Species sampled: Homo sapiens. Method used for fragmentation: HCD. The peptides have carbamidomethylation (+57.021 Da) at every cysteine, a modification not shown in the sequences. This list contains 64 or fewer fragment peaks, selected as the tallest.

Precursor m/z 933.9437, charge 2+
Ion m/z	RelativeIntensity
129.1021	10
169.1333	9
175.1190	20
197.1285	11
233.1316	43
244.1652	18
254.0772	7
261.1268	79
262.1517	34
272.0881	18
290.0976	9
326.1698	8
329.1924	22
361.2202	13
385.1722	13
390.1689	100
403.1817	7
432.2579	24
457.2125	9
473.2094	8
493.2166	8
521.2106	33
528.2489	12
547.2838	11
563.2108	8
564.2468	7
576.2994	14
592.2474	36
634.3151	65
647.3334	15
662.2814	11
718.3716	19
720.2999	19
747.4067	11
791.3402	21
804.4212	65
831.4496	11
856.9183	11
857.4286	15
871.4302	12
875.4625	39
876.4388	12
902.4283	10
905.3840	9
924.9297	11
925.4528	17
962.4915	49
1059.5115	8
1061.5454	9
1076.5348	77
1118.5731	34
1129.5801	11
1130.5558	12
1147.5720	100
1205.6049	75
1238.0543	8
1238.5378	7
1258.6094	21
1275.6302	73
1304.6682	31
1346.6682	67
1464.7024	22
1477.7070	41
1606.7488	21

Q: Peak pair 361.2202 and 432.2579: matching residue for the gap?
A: A difference of 71.0377 is observed; it matches alanine (A), residue mass 71.0371.

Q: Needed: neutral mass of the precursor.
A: 1865.873 Da, which is the difference m/z − 1.00728 multiplied by 2.

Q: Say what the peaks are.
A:
m/z 175.1190: y1
m/z 197.1285: b2-CH4SO
m/z 233.1316: a2
m/z 261.1268: b2
m/z 262.1517: y2
m/z 326.1698: b3-CH4SO
m/z 361.2202: y3
m/z 390.1689: b3
m/z 432.2579: y4
m/z 457.2125: b4-CH4SO
m/z 493.2166: a4
m/z 521.2106: b4
m/z 528.2489: b5-CH4SO
m/z 547.2838: y5
m/z 592.2474: b5
m/z 634.3151: y6
m/z 720.2999: b6
m/z 747.4067: y7
m/z 791.3402: b7
m/z 804.4212: y8
m/z 875.4625: y9
m/z 905.3840: b8
m/z 924.9297: parent-H2O++
m/z 962.4915: y10
m/z 1059.5115: y11-NH3
m/z 1076.5348: y11
m/z 1147.5720: y12
m/z 1258.6094: y13-NH3
m/z 1275.6302: y13
m/z 1346.6682: y14
m/z 1477.7070: y15
m/z 1606.7488: y16

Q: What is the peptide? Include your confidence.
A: M[Oxidation]LEMAQANSAGISDAVSR
Confidence: secure
Lower-ranked matches: none